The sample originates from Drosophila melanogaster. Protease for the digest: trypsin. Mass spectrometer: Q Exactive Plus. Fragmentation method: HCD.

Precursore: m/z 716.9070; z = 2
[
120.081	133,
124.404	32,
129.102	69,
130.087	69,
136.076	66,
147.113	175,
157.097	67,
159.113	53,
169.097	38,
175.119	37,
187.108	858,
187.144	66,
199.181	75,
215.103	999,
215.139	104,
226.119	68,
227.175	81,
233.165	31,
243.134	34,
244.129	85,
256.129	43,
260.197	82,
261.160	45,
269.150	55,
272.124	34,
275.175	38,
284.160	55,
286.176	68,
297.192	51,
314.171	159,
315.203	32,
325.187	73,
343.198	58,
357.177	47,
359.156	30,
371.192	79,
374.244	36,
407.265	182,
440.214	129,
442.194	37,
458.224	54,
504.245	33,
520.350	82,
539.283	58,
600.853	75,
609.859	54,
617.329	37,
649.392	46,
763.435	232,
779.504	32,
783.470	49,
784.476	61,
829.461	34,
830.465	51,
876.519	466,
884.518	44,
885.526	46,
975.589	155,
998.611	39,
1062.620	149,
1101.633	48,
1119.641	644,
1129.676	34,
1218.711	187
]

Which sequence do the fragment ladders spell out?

The precursor, m/z 716.9070 with charge state 2+, has neutral mass 1431.799 Da.

y ladder, starting at 19.018 for water plus a proton, read from the C-terminus:
y1 147.113: +128.095 = K
y2 260.197: +113.084 = L/I
y3 407.265: +147.068 = F
y4 520.350: +113.085 = L/I
y5 649.392: +129.042 = E
y6 763.435: +114.043 = N
y7 876.519: +113.084 = L/I
y8 975.589: +99.070 = V
y9 1062.620: +87.031 = S
y10 1119.641: +57.021 = G
y11 1218.711: +99.070 = V
Beyond the last y ion, up to the whole peptide (MH+): 214.10 = a gap that fits D + V (order open)

From the N-terminus, the b series, with one proton (1.007) as its origin:
b2 215.103: +214.096 = a gap that fits D + V (order open)
b3 314.171: +99.068 = V
b4 371.192: +57.021 = G
b5 458.224: +87.032 = S

These steps get as far as [214.096]VGSVLNELFLK, leaving the gaps open. I and L are not distinguished.

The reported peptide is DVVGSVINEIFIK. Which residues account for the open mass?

214.096 = DV (calculated 214.095)
Calculated mass 1431.797 Da; observed 1431.799 Da.

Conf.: 99%
Assigned peaks:
- y1, 147.113
- y2, 260.197
- y3, 407.265
- y4, 520.350
- y5, 649.392
- y6, 763.435
- y7, 876.519
- y8, 975.589
- y9, 1062.620
- y10, 1119.641
- y11, 1218.711
- y11^2, 609.859
- b2, 215.103
- b3, 314.171
- b4, 371.192
- b5, 458.224
- y1-H2O, 129.102
- y1-NH3, 130.087
- y10-H2O, 1101.633
- y11-H2O^2, 600.853
- b5-H2O, 440.214
- b6-H2O, 539.283
- a2, 187.108
- a3, 286.176
- a4, 343.198
- internal VG, 157.097
- internal EI-CO, 215.139
- internal VGS-H2O, 226.119
- internal IF-CO, 233.165
- internal EI, 243.134
- internal VGS, 244.129
- internal IF, 261.160
- internal INE, 357.177
- internal IFI, 374.244
- internal NEIF, 504.245
- F immonium, 120.081